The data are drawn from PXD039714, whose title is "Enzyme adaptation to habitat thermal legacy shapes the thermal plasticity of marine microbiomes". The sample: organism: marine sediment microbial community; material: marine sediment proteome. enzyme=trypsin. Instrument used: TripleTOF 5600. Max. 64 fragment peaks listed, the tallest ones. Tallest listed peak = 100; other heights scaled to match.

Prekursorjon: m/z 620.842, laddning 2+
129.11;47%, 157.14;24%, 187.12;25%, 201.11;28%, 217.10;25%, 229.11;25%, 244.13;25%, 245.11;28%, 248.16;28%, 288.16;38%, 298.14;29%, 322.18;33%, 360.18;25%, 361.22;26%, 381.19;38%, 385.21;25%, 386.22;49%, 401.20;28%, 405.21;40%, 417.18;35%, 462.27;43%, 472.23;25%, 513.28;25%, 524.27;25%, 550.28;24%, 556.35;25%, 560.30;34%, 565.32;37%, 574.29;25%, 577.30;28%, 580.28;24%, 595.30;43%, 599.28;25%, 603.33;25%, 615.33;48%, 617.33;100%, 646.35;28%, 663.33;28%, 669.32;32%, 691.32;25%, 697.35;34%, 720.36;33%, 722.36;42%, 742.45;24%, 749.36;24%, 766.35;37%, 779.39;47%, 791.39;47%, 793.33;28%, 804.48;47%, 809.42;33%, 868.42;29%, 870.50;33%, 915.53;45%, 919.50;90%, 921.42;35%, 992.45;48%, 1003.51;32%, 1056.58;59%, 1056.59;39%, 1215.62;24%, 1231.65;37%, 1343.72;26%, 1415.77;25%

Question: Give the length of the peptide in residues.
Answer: Residue count: 11.

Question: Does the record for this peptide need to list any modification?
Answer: No.

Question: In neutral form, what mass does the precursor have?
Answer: 1239.669 Da [(m/z − 1.00728) × 2].

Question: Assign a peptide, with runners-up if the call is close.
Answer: ALHDKVDTLTK
Estimated confidence: 90%
Runners-up: none close

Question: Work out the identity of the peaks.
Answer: 248.16 -> y2 +TK | 804.48 -> y7 | 919.50 -> y8 +D | 1056.58 -> y9 +H | 322.18 -> b3 +ALH | 565.32 -> b5 +DK | 779.39 -> b7 +VD | 560.30 -> y5-NH3 | 646.35 -> b6-H2O | 381.19 -> b7-H2O^2 | 157.14 -> a2

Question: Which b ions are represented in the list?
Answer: b3, b5 and b7.